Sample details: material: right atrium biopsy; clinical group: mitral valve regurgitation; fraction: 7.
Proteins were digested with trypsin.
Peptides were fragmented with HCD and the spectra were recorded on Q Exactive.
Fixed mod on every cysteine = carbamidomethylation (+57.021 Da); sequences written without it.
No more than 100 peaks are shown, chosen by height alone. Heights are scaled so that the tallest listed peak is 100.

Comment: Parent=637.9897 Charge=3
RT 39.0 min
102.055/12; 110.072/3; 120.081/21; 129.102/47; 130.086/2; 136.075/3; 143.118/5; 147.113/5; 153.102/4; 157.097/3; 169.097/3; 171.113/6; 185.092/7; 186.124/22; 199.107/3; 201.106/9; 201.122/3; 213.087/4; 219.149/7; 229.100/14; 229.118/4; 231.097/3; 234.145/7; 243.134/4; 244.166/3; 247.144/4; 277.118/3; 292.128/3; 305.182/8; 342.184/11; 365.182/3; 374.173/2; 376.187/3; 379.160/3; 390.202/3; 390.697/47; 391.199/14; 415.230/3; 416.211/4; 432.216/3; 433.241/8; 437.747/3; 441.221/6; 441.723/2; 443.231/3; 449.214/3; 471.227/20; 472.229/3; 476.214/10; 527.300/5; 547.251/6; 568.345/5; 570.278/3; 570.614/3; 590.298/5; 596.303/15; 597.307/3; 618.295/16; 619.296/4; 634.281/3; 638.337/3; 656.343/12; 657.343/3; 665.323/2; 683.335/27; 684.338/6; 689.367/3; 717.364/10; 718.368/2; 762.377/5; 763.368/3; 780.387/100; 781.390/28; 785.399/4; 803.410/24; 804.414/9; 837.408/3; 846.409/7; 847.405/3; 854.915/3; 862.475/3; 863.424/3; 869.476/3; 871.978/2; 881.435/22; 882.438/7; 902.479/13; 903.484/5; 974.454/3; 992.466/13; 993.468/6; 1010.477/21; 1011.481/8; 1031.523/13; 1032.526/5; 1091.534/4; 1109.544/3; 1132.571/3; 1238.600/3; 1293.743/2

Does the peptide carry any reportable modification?
No modification to report.

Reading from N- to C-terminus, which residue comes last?
K = lysine.

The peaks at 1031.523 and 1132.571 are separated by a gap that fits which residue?
The gap equals 101.048 and corresponds to threonine (T), which has a residue mass of 101.048.

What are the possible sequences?
GKPMLEFVETPSYQASK
Confidence: 99%
Alternatives: nothing close

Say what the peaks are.
780.387 y7, 129.102 y1-H2O, 390.697 y7++, 781.390 y7 13C, 683.335 y6, 803.410 b7, 881.435 y8, 186.124 b2, 120.081 imm F, 1010.477 y9, 471.227 PMLE internal, 618.295 PMLEF internal, 596.303 y5, 229.100 PM internal, 391.199 y7++ 13C, 1031.523 b9, 992.466 y9-H2O, 902.479 b8, 656.343 b6, 102.055 imm E, 342.184 PML internal, 476.214 PSYQ internal, 717.364 PMLEFV internal, 804.414 b7 13C, 201.106 PM-CO internal, 305.182 y3, 433.241 y4, 1011.481 y9 13C, 882.438 y8 13C, 234.145 y2, 219.149 FV-CO internal, 185.092 PS internal, 441.221 y8++, 684.338 y6 13C, 547.251 PSYQA internal, 171.113 TP-CO internal, 993.468 y9-H2O 13C, 762.377 y7-H2O, 147.113 y1, 1032.526 b9 13C, 903.484 b8 13C, 527.300 b5, 416.211 y4-NH3, 229.118 VE internal, 247.144 FV internal, 243.134 LE internal, 619.296 PMLEF internal 13C, 213.087 ET-H2O internal, 785.399 b7-H2O, 1091.534 y10-H2O, 390.202 LEF internal, 136.075 imm Y, 169.097 b2-NH3, 292.128 YQ internal, 1132.571 b10, 472.229 PMLE internal 13C, 1109.544 y10, 231.097 ET internal, 443.231 b8-NH3++, 597.307 y5 13C, 277.118 EF internal, 379.160 SYQ internal, 157.097 PS-CO internal, 432.216 y8-H2O++, 1238.600 y11-H2O, 634.281 PSYQAS internal, 415.230 y4-H2O, 657.343 b6 13C, 863.424 y8-H2O, 376.187 EFV internal, 201.122 VE-CO internal, 763.368 y7-NH3, 854.915 y15-H2O++, 199.107 TP internal, 130.086 y1-NH3, 665.323 y6-H2O, 441.723 y8++ 13C, 374.173 MLE internal, 718.368 PMLEFV internal 13C

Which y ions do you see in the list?
y1, y2, y3, y4, y5, y6, y7, y8, y9 and y10.